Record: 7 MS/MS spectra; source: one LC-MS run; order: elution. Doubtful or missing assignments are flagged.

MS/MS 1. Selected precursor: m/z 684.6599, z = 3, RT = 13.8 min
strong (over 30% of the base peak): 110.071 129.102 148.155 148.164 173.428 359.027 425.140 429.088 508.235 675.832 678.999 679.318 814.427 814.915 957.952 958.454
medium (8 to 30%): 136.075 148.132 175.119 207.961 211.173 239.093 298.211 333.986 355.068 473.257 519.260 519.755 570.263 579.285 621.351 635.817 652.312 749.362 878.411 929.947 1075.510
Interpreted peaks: 175.119 y1 +R, 749.362 y6, 878.411 y7 +E, 508.235 y8^2 +H, 814.427 y13^2, 957.952 y16^2 +GDD, 425.140 b4, 519.260 b9^2, 652.312 b11^2 +HE, 579.285 b10-NH3^2, 110.071 immonium H, 958.454 y16^2 iso1
Top hit: HGDDLRNTKHEISEMNR
Match confidence: 90%
Protein match: Keratin, type II cytoskeletal 5 (KRT5, P13647)
Protein's organism: Homo sapiens

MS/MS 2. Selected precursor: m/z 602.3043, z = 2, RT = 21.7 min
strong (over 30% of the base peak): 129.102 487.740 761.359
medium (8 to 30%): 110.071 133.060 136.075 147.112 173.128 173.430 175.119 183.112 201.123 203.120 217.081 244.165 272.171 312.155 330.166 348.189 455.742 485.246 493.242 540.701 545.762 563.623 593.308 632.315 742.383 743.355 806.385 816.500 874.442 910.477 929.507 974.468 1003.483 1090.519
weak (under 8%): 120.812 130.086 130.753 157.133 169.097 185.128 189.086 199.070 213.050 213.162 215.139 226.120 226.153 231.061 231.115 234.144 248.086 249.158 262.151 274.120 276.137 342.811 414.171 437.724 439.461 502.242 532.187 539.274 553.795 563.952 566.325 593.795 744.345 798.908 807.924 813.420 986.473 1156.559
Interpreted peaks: 147.112 y1 +K, 234.144 y2 +S, 348.189 y3 +N, 485.246 y4 +H, 632.315 y5 +F, 761.359 y6 +E, 874.442 y7 +L, 437.724 y7^2, 1003.483 y8 +E, 502.242 y8^2, 1090.519 y9 +S, 545.762 y9^2, 201.123 b2 +LS, 330.166 b3 +E, 129.102 y1-H2O, 130.086 y1-NH3, 493.242 y8-H2O^2, 183.112 b2-H2O, 312.155 b3-H2O, 173.128 a2, 593.795 parent-NH3^2, 189.086 SE-CO internal, 199.070 SE-H2O internal, 217.081 SE internal, 110.071 immonium H
Top hit: LSELEFHNSK
Match confidence: 99%
Protein match: Periplakin (PPL, O60437)
Protein's organism: Homo sapiens

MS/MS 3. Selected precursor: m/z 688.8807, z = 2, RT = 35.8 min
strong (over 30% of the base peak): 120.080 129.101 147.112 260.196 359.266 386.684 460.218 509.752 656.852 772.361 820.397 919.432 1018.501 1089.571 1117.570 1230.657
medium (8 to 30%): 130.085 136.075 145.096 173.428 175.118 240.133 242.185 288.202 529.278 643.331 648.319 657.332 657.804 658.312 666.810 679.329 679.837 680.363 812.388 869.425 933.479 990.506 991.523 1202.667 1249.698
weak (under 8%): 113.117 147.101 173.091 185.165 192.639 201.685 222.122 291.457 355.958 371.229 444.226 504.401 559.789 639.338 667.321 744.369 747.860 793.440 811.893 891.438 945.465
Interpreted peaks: 147.112 y1 +K, 260.196 y2 +L, 359.266 y3 +V, 529.278 b5, 772.361 b7 +NE, 386.684 b7^2, 919.432 b8 +F, 460.218 b8^2, 1018.501 b9 +V, 509.752 b9^2, 1117.570 b10 +V, 1230.657 b11 +L, 129.101 y1-H2O, 130.085 y1-NH3, 242.185 y2-H2O, 744.369 a7, 891.438 a8, 990.506 a9, 1089.571 a10, 680.363 parent-NH3^2, 145.096 TA-CO internal, 173.091 TA internal, 120.080 immonium F
Top hit: RTAAENEFVVLK
Match confidence: 99%

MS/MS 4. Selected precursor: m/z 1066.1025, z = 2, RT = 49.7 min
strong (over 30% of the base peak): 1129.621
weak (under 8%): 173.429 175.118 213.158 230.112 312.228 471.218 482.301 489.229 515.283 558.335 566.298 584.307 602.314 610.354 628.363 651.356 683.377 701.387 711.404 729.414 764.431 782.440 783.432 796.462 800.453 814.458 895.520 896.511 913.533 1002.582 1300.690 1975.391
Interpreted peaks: 175.118 y1 +R, 1002.582 y9, 1129.621 b9, 800.453 b6-NH3, 896.511 b7-H2O, 213.158 VL internal
Top hit: ILC[+71.0371]LFRPQSGRVLSAMIR
Match confidence: 55%
Other contenders: something unlisted 45%

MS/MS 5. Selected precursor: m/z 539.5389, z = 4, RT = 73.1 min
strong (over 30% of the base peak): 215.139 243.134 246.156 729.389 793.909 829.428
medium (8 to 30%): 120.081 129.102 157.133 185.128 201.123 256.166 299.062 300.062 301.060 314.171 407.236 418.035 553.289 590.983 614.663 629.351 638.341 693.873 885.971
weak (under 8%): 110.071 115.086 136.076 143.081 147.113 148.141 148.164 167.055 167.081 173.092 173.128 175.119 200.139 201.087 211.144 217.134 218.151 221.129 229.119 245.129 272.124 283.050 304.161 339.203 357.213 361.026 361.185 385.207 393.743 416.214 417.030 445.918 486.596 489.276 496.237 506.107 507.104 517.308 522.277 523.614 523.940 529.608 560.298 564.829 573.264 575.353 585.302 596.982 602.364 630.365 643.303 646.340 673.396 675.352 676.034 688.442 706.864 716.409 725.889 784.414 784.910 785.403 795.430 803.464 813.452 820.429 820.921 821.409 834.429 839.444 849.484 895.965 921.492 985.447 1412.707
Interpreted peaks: 175.119 y1 +R, 246.156 y2 +A, 361.185 y3 +D, 489.276 y4 +K, 602.364 y5 +L, 673.396 y6 +A, 393.743 y7^2 +L, 564.829 y10^2 +RGE, 629.351 y11^2 +E, 693.873 y12^2 +E, 729.389 y13^2 +A, 486.596 y13^3, 793.909 y14^2 +E, 529.608 y14^3, 829.428 y15^2 +A, 553.289 y15^3, 885.971 y16^2 +I, 590.983 y16^3, 921.492 y17^2 +A, 614.663 y17^3, 638.341 y18^3 +A, 243.134 b2 +LE, 314.171 b3 +A, 385.207 b4 +A, 784.910 y14-H2O^2, 785.403 y14-NH3^2, 820.429 y15-H2O^2, 820.921 y15-NH3^2, 215.139 a2, 357.213 a4, 115.086 AA-CO internal, 143.081 AA internal, 157.133 AI-CO internal, 173.092 EA-CO internal, 185.128 AI internal, 201.087 EA internal, 256.166 AAI internal, 272.124 EAA internal
Top hit: LEAAIAEAEERGELALKDAR
Match confidence: 99%
Protein match: Keratin, type II cytoskeletal 7 (KRT7, P08729)
Protein's organism: Homo sapiens

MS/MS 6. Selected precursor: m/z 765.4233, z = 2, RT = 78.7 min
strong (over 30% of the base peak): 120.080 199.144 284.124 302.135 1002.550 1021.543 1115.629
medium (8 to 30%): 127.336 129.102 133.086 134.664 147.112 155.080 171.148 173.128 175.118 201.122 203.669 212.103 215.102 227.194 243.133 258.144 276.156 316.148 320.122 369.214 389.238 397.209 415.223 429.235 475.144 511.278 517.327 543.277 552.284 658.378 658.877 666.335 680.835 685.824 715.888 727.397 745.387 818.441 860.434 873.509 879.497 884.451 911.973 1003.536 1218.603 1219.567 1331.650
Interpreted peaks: 147.112 y1 +K, 276.156 y2 +E, 389.238 y3 +I, 517.327 y4 +K, 873.509 y7 +NLE, 1002.550 y8 +E, 1115.629 y9 +L, 658.378 y11^2 +SL, 715.888 y12^2 +D, 215.102 b2 +VD, 302.135 b3 +S, 415.223 b4 +L, 129.102 y1-H2O, 258.144 y2-H2O, 284.124 b3-H2O, 397.209 b4-H2O, 316.148 DSL internal, 429.235 DSLL internal, 658.877 y11^2 iso1
Top hit: VDSLLENLEKIEK
Match confidence: 99%

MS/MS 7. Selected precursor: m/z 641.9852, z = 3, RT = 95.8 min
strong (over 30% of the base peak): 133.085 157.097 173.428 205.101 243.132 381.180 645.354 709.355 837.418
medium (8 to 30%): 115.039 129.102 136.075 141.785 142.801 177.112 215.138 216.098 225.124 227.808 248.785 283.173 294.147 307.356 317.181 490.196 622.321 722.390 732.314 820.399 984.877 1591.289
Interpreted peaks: 294.147 y2 +M[Oxidation]K, 381.180 y3 +S, 622.321 y5 +QL, 709.355 y6 +S, 837.418 y7 +Q, 490.196 b4, 732.314 b6 +LE, 129.102 y1-H2O, 317.181 y3-CH4SO, 645.354 y6-CH4SO, 205.101 a2
Top hit: TMQELEIELQSQLSM[Oxidation]K
Match confidence: 90%
Protein match: Keratin, type I cytoskeletal 15 (KRT15, P19012)
Protein's organism: Homo sapiens

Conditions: Sample species: Homo sapiens. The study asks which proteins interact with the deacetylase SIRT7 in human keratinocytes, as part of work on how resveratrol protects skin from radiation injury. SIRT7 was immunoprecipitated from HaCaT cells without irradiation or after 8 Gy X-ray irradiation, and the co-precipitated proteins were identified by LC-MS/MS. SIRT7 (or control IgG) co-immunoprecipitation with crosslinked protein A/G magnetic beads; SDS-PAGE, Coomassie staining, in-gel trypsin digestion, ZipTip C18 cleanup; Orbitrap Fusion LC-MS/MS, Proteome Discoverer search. Experimental condition: strain: HaCaT; material: keratinocyte cell lysate; medium: DMEM with 10% fetal bovine serum. The proteins had been digested by trypsin. MS2 spectra: HCD, acquired on Orbitrap Fusion.